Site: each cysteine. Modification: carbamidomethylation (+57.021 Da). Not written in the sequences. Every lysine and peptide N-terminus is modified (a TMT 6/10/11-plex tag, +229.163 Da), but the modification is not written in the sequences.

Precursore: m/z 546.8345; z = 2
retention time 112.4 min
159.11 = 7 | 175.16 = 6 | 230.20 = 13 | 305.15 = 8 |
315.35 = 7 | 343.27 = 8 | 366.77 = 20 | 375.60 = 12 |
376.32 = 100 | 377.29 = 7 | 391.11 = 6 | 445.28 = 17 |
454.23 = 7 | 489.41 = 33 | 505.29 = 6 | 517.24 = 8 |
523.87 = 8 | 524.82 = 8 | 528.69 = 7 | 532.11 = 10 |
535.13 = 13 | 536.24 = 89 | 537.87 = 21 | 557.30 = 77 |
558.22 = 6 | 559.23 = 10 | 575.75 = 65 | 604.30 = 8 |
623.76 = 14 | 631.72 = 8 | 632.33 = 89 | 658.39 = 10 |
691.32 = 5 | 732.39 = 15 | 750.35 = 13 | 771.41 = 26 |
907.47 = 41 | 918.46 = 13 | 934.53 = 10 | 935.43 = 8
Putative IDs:
#1 IVDTLFR (95%)
Chemical formula: C48[13C]4H86N11[15N]O13
Calculated mass: 1091.6542 Da
Matched intensity: 39%
Bond coverage: 5 of 6
From protein: 26S proteasome regulatory subunit 6B (PAPYR_3139, A0ABQ8UPX1)
Position in protein: 688-694
Taxon: Paratrimastix pyriformis
Observed mass: 1091.654 Da
Interpreted peaks: 175.16 (y1); 305.15 (y2-NH3); 315.35 (a1); 343.27 (b1); 366.77 (y6-H2O(2+)); 375.60 (y6(2+)); 536.24 (y4); 537.87 (precursor-H2O(2+)); 557.30 (b3); 558.22 (b3 M+1); 658.39 (b4); 732.39 (y6-H2O); 750.35 (y6); 771.41 (b5); 918.46 (b6)

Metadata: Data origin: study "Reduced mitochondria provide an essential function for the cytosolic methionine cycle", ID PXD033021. Organism: Paratrimastix pyriformis. Recorded for this sample: material: cells; tmt channels: differential centrifugation subcellular fractions (LOPIT). The proteins had been digested by trypsin. MS/MS on Orbitrap Fusion, fragmentation by CID. Fragment tolerance: 0.5 m/z.